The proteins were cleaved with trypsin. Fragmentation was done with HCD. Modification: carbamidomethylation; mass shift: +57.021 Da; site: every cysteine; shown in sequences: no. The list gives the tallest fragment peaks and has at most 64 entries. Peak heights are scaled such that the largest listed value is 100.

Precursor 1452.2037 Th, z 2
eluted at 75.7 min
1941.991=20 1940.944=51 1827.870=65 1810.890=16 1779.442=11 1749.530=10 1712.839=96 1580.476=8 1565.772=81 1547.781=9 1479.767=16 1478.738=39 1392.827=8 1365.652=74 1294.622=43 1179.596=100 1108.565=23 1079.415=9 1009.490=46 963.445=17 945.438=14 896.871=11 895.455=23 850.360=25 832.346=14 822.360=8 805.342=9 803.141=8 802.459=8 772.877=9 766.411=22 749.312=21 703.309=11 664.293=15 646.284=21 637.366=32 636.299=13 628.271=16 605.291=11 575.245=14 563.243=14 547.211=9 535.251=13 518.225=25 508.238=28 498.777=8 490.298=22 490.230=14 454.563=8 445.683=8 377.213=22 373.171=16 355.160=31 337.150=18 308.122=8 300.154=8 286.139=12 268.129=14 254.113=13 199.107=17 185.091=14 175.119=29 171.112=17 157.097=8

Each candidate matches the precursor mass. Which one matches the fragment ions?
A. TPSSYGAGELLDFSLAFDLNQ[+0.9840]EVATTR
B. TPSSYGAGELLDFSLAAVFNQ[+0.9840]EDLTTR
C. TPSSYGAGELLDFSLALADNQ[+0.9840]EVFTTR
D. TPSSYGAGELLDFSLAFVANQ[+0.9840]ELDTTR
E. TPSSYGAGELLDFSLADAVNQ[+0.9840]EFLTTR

The peptide is TPSSYGAGELLDFSLADAVNQ[+0.9840]EFLTTR (E).

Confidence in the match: 95%
Annotation: 157.10 = internal PS-CO, 171.11 = a2, 175.12 = y1, 185.09 = internal PS, 199.11 = b2, 268.13 = b3-H2O, 286.14 = b3, 300.15 = internal GEL, 308.12 = internal SYG, 355.16 = b4-H2O, 373.17 = b4, 377.21 = y3, 490.30 = y4, 518.23 = b5-H2O, 563.24 = internal PSSYGA, 575.25 = b6-H2O, 636.30 = a7, 637.37 = y5, 646.28 = b7-H2O, 664.29 = b7, 703.31 = b8-H2O, 766.41 = y6, 822.36 = a9, 832.35 = b9-H2O, 850.36 = b9, 895.46 = y7, 945.44 = b10-H2O, 963.45 = b10, 1009.49 = y8, 1108.57 = y9, 1179.60 = y10, 1294.62 = y11, 1365.65 = y12, 1478.74 = y13, 1547.78 = y14-H2O, 1565.77 = y14, 1712.84 = y15, 1827.87 = y16, 1940.94 = y17